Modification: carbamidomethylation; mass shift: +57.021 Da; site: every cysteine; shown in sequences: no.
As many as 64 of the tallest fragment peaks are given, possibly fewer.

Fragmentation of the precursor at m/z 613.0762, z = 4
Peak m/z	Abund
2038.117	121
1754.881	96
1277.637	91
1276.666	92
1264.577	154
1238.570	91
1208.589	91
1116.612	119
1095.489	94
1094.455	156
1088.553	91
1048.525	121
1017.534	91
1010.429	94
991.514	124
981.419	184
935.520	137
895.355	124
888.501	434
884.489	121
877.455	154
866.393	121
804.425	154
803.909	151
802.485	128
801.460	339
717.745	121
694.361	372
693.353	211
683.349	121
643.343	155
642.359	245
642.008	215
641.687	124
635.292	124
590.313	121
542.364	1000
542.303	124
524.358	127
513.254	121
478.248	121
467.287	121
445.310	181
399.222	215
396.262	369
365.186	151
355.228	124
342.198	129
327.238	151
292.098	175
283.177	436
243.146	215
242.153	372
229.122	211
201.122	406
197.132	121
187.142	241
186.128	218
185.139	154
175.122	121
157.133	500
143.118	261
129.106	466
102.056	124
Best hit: ALGIIDLFSDKCDLSGMAPGKLK (fairly high)
Calculated monoisotopic mass: 2448.2757 Da
Error: +0.0 ppm
Matched intensity: 38%
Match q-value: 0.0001
Source protein: Serpin domain-containing protein (A0A8C1SV71)
Stretches of unproven order: A1-G3, I5-F8, S9-C12, D13-L14, G16-A18, G20-K23
Peak annotations: 542.364 = y5+; 157.133 = a2+; 283.177 = int PGK; 888.501 = y9+; 242.153 = b3+; 694.361 = y13-NH3++; 396.262 = int PGKL; 801.460 = y8+; 399.222 = int GIID; 445.310 = y4+; 327.238 = a4+; 803.909 = y15++; 355.228 = b4+; 1116.612 = y11+

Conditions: The biological material was derived from Cyprinus carpio. Sample conditions: material: skin mucus; treatment: Ichthyophthirius multifiliis exposure by cohabitation; time: 9 days post-exposure; group: exposed 9 days. Digestion enzyme: trypsin. Which instrument? TripleTOF 5600.